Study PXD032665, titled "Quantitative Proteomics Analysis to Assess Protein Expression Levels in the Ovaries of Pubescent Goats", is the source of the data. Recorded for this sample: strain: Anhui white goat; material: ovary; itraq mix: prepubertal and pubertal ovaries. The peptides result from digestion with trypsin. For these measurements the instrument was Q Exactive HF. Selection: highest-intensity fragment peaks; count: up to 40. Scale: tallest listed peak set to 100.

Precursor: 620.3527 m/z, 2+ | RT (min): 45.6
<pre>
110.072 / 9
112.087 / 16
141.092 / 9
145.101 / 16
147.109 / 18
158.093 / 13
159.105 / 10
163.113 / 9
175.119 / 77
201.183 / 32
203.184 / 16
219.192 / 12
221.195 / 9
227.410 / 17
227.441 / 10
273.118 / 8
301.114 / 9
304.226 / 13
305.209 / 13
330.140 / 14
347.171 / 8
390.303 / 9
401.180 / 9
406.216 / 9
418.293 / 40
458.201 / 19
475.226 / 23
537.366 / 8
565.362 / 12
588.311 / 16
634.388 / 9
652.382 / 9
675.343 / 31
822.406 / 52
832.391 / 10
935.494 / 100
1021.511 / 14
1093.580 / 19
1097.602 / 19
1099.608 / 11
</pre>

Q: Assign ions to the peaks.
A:
| m/z | ion |
|---|---|
| 175.119 | y(1) |
| 347.171 | y(3) |
| 475.226 | y(5) |
| 588.311 | y(6) |
| 675.343 | y(7) |
| 822.406 | y(8) |
| 418.293 | b(1) |
| 565.362 | b(2) |
| 158.093 | y(1)-NH3 |
| 273.118 | y(2)-NH3 |
| 330.140 | y(3)-NH3 |
| 401.180 | y(4)-NH3 |
| 458.201 | y(5)-NH3 |
| 634.388 | b(3)-H2O |
| 390.303 | a(1) |
| 537.366 | a(2) |
| 301.114 | int(GAGD) |
| 112.087 | immonium R-NH3 |

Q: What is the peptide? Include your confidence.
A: [+304.2054]-LFSLGAGDR
Probability: 99%